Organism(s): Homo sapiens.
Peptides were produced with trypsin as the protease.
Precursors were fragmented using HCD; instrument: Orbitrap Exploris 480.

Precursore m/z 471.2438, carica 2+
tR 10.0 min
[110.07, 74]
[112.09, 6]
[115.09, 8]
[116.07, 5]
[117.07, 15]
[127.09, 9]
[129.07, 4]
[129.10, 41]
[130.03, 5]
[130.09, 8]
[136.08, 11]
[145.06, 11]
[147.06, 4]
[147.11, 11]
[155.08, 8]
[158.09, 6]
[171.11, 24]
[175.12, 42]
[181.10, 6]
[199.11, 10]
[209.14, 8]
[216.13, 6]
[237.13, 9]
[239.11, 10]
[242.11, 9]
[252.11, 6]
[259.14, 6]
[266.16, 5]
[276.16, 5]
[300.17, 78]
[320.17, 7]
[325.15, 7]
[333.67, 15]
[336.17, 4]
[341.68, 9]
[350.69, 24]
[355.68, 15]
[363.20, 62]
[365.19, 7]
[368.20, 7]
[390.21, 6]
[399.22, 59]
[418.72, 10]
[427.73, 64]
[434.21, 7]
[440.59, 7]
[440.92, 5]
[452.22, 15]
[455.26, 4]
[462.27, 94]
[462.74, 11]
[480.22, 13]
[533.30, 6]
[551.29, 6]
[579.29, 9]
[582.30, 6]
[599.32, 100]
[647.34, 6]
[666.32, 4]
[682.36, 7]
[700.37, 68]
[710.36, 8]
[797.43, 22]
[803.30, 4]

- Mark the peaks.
  110.07 → immonium H
112.09 → immonium R-NH3
117.07 → a2
127.09 → int(GP-CO)
145.06 → b2
155.08 → int(GP)
158.09 → y1-NH3
171.11 → int(PT-CO)
175.12 → y1
181.10 → int(PT-H2O)
199.11 → int(PT)
209.14 → int(HV-CO)
237.13 → int(HV)
239.11 → int(TH)
242.11 → b3
259.14 → y2-NH3
276.16 → y2
300.17 → y5++
325.15 → b4-H2O
336.17 → int(PTH)
341.68 → y6-H2O++
350.69 → y6++
363.20 → y3
390.21 → y7-H2O++
399.22 → y7++
418.72 → y8-H2O++
427.73 → y8++
452.22 → a5
462.27 → y4
480.22 → b5
579.29 → b6
582.30 → y5-NH3
599.32 → y5
666.32 → b7
682.36 → y6-H2O
700.37 → y6
797.43 → y7

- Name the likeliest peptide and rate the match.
  SGPTHVSTR
Confidence: 0.99
Other contenders: none found

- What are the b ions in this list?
  b2, b3, b5, b6 and b7.